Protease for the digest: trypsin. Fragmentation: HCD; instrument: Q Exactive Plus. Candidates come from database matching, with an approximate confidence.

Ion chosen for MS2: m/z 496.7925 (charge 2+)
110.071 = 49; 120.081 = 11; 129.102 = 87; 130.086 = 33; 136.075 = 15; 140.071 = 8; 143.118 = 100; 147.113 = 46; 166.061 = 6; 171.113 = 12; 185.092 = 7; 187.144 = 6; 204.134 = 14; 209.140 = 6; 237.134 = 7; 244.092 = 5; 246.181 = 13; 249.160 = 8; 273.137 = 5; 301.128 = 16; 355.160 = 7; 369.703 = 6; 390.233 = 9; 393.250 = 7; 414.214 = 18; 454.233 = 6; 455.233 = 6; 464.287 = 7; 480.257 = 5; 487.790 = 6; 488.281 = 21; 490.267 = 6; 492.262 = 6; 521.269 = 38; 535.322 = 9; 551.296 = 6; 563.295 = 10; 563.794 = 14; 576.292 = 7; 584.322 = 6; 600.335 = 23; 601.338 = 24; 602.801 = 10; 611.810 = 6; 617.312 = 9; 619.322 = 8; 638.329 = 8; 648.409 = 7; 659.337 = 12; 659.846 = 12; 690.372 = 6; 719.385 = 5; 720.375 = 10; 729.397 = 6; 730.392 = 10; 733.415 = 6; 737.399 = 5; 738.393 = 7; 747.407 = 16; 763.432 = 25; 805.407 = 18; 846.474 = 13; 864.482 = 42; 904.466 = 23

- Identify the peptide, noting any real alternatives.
  KTDIAAFVK
Probability correct: 0.99
Alternatives: nothing close

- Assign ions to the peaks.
  129.102 → y(1)-H2O
147.113 → y(1)
864.482 → y(8)
130.086 → y(1)-NH3
763.432 → y(7)
600.335 → b(6)
488.281 → p-NH3 2+
747.407 → b(7)
846.474 → b(8)
246.181 → y(2)
120.081 → imm F
535.322 → y(5)
648.409 → y(6)
393.250 → y(3)
464.287 → y(4)
487.790 → p-H2O 2+
729.397 → b(7)-H2O

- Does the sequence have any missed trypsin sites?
  Missed cleavage count: 1; located after K1.

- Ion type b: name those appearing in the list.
  b6, b7 and b8.